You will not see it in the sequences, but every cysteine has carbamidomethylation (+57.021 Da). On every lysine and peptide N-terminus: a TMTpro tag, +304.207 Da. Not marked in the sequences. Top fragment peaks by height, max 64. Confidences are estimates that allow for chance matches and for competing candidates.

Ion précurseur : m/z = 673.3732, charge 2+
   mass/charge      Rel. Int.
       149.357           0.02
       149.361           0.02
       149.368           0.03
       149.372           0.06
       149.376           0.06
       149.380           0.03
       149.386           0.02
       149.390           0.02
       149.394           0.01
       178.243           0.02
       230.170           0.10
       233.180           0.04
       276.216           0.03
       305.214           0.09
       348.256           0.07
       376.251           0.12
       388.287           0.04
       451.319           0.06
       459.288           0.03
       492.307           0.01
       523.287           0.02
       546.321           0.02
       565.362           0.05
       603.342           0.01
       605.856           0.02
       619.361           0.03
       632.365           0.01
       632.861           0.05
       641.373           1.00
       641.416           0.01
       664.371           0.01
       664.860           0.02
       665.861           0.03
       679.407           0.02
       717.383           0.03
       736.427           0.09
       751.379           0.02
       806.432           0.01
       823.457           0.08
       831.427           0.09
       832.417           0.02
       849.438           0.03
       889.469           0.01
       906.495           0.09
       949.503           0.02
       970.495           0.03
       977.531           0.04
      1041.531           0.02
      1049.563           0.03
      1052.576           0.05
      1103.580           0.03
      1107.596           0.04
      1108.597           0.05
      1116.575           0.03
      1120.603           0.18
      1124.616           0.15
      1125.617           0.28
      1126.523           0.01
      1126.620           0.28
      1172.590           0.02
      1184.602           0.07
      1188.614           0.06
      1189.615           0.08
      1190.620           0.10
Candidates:
1. AM[+15.9949]SGNNK (highly likely)
Monoisotopic mass: 1344.7317 Da; Explained intensity: 47%; Cleavages seen: 6 of 6; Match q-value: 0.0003; Protein match: Heat shock 70 kDa protein 13 (HSPA13, P48723); Taxon: Homo sapiens; Observed mass: 1344.732 Da; Order taken from the database: none
Assigned peaks: y1 451.319, y2 565.362, y3 679.407, y4 736.427, y5 823.457, y6 970.495, b1 376.251, b2 523.287, y5-NH3 806.432, y6-CH4SO 906.495, b2-CH4SO 459.288, b3-CH4SO 546.321, b4-CH4SO 603.342, b5-CH4SO 717.383, b6-CH4SO 831.427, a1 348.256, prec-CH4SO++ 641.373, prec-H2O++ 664.371, prec-NH3++ 664.860, whole tag 305.214

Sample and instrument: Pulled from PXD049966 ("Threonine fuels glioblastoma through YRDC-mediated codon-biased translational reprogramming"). The analysed material came from Homo sapiens. Sample conditions: strain: GSC456; material: glioblastoma stem cells; health: glioblastoma; fraction: 04. The digestion used trypsin. For these measurements the instrument was Orbitrap Fusion Lumos and fragmentation was done by HCD.